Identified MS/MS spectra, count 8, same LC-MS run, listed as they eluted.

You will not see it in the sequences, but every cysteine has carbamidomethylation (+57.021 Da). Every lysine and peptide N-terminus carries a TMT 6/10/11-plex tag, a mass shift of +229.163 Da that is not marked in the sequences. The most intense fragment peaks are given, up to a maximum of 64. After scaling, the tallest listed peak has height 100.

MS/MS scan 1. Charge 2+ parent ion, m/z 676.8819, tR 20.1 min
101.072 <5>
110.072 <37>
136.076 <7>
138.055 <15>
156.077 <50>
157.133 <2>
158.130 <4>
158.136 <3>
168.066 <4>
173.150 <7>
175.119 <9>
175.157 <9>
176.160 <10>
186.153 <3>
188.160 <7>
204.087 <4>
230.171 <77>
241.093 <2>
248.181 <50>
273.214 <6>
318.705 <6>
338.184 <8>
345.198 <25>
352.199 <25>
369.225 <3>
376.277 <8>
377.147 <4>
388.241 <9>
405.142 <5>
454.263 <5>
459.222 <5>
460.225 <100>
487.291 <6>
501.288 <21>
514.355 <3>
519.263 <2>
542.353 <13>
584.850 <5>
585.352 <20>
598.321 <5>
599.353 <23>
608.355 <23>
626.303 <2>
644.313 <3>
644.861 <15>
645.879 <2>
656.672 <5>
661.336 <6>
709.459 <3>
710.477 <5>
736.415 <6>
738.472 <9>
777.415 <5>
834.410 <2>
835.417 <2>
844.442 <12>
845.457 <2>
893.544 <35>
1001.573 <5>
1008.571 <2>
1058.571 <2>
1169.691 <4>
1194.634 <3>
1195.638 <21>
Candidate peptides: {"DDPSKPVH": "highly likely"}
Species: Oreochromis niloticus
Explained peaks: 156.08 -> y1, 352.20 -> y3, 709.46 -> y4, 893.54 -> y6, 1008.57 -> y7, 345.20 -> b1, 460.23 -> b2, 644.31 -> b4, 1001.57 -> b5, 501.29 -> b5^2, 599.35 -> b7^2, 626.30 -> b4-H2O, 542.35 -> int PSK, 738.47 -> int PSKPV, 110.07 -> immonium H, 230.17 -> whole tag

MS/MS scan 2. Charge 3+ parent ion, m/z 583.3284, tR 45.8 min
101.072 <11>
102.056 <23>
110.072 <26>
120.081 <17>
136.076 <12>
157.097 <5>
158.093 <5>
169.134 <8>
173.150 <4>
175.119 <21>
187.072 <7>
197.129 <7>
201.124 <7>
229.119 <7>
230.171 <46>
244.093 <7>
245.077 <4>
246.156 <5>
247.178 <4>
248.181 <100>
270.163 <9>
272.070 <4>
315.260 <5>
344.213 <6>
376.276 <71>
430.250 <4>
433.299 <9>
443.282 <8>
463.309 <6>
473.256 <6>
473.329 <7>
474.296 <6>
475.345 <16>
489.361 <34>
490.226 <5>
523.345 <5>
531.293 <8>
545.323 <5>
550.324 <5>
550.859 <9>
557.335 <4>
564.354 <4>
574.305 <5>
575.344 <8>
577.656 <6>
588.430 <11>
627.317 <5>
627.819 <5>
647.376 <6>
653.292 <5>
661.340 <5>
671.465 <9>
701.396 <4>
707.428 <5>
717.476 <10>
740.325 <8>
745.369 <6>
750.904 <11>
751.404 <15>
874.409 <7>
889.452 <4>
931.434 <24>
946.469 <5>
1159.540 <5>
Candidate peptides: {"NETGGGEGVEVLK picked at isotope +1": "almost certain"}
Species: Oreochromis niloticus
Explained peaks: 376.28 -> y1, 489.36 -> y2, 588.43 -> y3, 717.48 -> y4, 344.21 -> b1, 473.26 -> b2, 574.31 -> b3, 745.37 -> b6, 874.41 -> b7, 931.43 -> b8, 1159.54 -> b10, 244.09 -> int GGE, 102.06 -> immonium E, 230.17 -> whole tag

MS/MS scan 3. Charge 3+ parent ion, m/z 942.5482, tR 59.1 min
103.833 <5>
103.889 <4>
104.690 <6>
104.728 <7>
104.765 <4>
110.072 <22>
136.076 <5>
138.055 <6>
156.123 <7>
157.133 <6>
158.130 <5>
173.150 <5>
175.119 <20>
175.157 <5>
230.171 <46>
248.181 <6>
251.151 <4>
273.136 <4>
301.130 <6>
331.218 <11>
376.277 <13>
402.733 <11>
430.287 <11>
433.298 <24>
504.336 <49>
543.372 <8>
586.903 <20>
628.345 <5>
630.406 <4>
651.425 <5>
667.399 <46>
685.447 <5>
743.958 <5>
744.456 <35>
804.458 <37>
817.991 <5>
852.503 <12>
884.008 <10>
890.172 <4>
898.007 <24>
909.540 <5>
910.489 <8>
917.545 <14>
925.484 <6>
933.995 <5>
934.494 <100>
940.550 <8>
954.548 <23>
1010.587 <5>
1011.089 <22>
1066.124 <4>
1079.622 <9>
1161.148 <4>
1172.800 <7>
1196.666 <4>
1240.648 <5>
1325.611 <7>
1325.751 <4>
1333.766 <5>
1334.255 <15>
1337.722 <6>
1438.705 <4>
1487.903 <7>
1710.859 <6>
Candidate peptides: {"KLKDEADFCIIHYAGK picked at isotope +1": "almost certain"}
Species: Oreochromis niloticus
Explained peaks: 376.28 -> y1, 433.30 -> y2, 504.34 -> y3, 667.40 -> y4, 804.46 -> y5, 402.73 -> y5^2, 917.55 -> y6, 1337.72 -> y9, 1172.80 -> b4, 586.90 -> b4^2, 651.43 -> b5^2, 1487.90 -> b7, 744.46 -> b7^2, 817.99 -> b8^2, 898.01 -> b9^2, 954.55 -> b10^2, 1011.09 -> b11^2, 1079.62 -> b12^2, 1161.15 -> b13^2, 1196.67 -> b14^2, 251.15 -> int IH, 273.14 -> int HY-CO, 301.13 -> int HY, 110.07 -> immonium H, 136.08 -> immonium Y, 230.17 -> whole tag

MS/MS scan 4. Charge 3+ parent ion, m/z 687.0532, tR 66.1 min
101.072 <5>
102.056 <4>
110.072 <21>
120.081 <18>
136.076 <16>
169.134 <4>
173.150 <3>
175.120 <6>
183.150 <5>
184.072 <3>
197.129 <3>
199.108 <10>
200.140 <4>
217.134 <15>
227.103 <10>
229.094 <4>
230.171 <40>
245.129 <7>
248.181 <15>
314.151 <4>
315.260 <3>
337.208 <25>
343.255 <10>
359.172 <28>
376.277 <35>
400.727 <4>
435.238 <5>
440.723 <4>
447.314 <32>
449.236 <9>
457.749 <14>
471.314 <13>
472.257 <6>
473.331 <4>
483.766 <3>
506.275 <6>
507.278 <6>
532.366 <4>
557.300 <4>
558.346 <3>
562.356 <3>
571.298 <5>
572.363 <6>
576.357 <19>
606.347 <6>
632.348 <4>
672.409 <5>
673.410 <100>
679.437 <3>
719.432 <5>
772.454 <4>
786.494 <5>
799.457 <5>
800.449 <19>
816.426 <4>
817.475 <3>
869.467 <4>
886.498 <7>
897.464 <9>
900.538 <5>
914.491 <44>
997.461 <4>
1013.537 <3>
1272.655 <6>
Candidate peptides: {"LQTNNNPFNIPEAK picked at isotope +1": "almost certain"}
Species: Oreochromis niloticus
Explained peaks: 376.28 -> y1, 447.31 -> y2, 576.36 -> y3, 673.41 -> y4, 337.21 -> y4^2, 786.49 -> y5, 900.54 -> y6, 343.26 -> b1, 471.31 -> b2, 572.36 -> b3, 800.45 -> b5, 914.49 -> b6, 1272.66 -> b9, 558.35 -> y3-H2O, 897.46 -> b6-NH3, 315.26 -> a1, 772.45 -> a5, 886.50 -> a6, 199.11 -> int PE-CO, 217.13 -> int PF-CO, 227.10 -> int PE, 229.09 -> int NN, 245.13 -> int PF, 359.17 -> int NPF, 472.26 -> int PFNI, 101.07 -> immonium Q, 102.06 -> immonium E, 120.08 -> immonium F, 230.17 -> whole tag

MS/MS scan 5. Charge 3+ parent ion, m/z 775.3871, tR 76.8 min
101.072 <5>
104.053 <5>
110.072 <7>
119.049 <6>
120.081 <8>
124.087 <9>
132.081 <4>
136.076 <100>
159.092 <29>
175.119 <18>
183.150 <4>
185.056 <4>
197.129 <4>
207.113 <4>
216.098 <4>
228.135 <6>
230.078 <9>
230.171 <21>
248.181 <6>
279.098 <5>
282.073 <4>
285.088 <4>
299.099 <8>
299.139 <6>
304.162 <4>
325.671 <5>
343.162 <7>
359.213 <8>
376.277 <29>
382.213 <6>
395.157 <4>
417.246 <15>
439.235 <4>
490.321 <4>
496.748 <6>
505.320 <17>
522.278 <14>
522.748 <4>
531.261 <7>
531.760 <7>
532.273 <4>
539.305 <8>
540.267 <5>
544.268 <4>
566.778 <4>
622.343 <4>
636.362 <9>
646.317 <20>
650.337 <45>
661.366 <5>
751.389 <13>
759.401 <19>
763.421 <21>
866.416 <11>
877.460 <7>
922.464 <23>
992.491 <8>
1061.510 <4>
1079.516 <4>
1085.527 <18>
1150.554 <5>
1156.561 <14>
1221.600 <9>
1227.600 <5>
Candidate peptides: {"EYQLNDSAQYYLDSLDR picked at isotope +2": "highly likely"}
Species: Oreochromis niloticus
Explained peaks: 175.12 -> y1, 522.75 -> y8^2, 359.21 -> b1, 522.28 -> b2, 650.34 -> b3, 763.42 -> b4, 877.46 -> b5, 992.49 -> b6, 1079.52 -> b7, 1150.55 -> b8, 1061.51 -> b7-H2O, 622.34 -> a3, 343.16 -> int LND, 101.07 -> immonium Q, 136.08 -> immonium Y, 230.17 -> whole tag

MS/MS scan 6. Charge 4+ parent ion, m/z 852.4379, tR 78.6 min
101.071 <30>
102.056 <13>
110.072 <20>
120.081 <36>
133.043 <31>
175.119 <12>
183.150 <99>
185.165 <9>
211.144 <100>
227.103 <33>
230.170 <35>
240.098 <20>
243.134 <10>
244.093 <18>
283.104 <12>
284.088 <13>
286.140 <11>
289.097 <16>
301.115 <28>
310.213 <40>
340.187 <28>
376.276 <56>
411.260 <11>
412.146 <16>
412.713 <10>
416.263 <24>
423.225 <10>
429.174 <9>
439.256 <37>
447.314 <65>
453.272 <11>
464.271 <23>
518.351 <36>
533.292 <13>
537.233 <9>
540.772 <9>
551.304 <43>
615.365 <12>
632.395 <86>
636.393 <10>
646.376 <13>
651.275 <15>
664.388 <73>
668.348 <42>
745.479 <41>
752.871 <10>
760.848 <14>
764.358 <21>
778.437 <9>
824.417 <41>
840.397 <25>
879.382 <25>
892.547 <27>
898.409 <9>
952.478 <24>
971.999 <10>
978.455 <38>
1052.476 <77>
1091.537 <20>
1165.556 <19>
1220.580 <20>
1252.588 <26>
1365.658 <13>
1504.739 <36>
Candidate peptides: {"YASICQQN[Deamidated]GLVPIVEPEILPDGDHDLQR": "highly likely"}
Species: Oreochromis niloticus
Explained peaks: 175.12 -> y1, 416.26 -> y3, 668.35 -> y5, 840.40 -> y7, 1052.48 -> y9, 1165.56 -> y10, 1504.74 -> y13, 752.87 -> y13^2, 972.00 -> y17^2, 464.27 -> b2, 551.30 -> b3, 664.39 -> b4, 824.42 -> b5, 952.48 -> b6, 1252.59 -> b9, 1365.66 -> b10, 533.29 -> b3-H2O, 646.38 -> b4-H2O, 636.39 -> a4, 286.14 -> int N[Deamidated]GL, 301.12 -> int QN[Deamidated]G, 310.21 -> int LVP, 340.19 -> int PEI, 429.17 -> int QQN[Deamidated]G, 439.26 -> int PIVE, 453.27 -> int PEIL, 101.07 -> immonium Q, 102.06 -> immonium E, 110.07 -> immonium H, 133.04 -> immonium C(cam), 230.17 -> whole tag

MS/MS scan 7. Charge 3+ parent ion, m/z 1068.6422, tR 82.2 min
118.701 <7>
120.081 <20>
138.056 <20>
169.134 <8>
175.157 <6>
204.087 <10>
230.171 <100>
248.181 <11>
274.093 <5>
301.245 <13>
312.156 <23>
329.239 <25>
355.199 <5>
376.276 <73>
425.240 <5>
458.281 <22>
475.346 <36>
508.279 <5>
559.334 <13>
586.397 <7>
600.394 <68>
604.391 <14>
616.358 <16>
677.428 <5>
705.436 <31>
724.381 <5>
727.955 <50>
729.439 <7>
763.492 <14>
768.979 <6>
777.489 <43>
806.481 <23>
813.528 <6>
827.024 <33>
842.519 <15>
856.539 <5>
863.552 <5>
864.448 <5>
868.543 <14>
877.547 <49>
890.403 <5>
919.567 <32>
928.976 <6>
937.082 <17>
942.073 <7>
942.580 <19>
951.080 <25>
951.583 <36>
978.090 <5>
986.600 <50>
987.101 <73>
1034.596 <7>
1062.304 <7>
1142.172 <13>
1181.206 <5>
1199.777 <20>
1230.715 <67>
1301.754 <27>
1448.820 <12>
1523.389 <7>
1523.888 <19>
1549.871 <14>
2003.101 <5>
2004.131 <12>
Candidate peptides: {"VETGILKPGTVVTFAPVN[Deamidated]LTTEVK picked at isotope +2": "highly likely"}
Explained peaks: 376.28 -> y1, 475.35 -> y2, 604.39 -> y3, 705.44 -> y4, 806.48 -> y5, 919.57 -> y6, 1034.60 -> y7, 1230.72 -> y9, 1301.75 -> y10, 1448.82 -> y11, 1549.87 -> y12, 329.24 -> b1, 458.28 -> b2, 559.33 -> b3, 616.36 -> b4, 729.44 -> b5, 842.52 -> b6, 1199.78 -> b7, 600.39 -> b7^2, 677.43 -> b9^2, 727.96 -> b10^2, 777.49 -> b11^2, 827.02 -> b12^2, 877.55 -> b13^2, 951.08 -> b14^2, 986.60 -> b15^2, 1142.17 -> b18^2, 768.98 -> b11-NH3^2, 868.54 -> b13-H2O^2, 942.07 -> b14-H2O^2, 978.09 -> b15-NH3^2, 301.25 -> a1, 1062.30 -> p-NH3^3, 312.16 -> int PVN[Deamidated], 355.20 -> int PGTV, 425.24 -> int PVN[Deamidated]L, 120.08 -> immonium F, 230.17 -> whole tag, 942.58 -> b14-H2O^2 isotope, 951.58 -> b14^2 isotope, 987.10 -> b15^2 isotope

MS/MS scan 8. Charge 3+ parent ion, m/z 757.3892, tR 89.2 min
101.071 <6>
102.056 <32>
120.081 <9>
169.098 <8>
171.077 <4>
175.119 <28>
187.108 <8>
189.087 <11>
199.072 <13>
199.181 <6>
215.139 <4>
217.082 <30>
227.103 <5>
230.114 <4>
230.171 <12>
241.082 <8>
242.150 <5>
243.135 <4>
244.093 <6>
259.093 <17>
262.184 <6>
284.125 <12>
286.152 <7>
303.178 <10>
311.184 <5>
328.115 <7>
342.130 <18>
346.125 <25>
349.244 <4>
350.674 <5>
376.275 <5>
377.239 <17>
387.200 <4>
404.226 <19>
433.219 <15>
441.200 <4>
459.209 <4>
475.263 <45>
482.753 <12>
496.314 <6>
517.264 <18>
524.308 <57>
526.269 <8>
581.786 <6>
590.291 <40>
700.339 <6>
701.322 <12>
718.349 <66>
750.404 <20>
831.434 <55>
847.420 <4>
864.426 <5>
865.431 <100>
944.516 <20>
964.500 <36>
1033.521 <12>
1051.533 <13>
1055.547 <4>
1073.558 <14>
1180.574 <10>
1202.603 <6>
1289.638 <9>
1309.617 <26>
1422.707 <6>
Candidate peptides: {"FYPEDVAEELIQEATQR picked at isotope +3": "almost certain"}
Species: Oreochromis niloticus
Explained peaks: 175.12 -> y1, 303.18 -> y2, 404.23 -> y3, 475.26 -> y4, 864.43 -> y15^2, 377.24 -> b1, 1051.53 -> b7, 1180.57 -> b8, 1309.62 -> b9, 1422.71 -> b10, 286.15 -> y2-NH3, 387.20 -> y3-NH3, 1033.52 -> b7-H2O, 349.24 -> a1, 342.13 -> int PED, 441.20 -> int PEDV, 101.07 -> immonium Q, 102.06 -> immonium E, 120.08 -> immonium F, 230.17 -> whole tag

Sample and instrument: Taxonomy: Oreochromis niloticus niloticus. Nile tilapia were infected with a virulent Streptococcus agalactiae strain (HN016) or its attenuated passage-derived strain (YM001), alongside uninfected controls, to study how the pathogen causes acute meningitis. Host tissues were analysed by TMT-labelled quantitative proteomics with high-pH peptide fractionation. Recorded for this sample: fraction: 5. Proteolytic enzyme: trypsin. The fragmentation method was HCD, and the measurements were made on Q Exactive.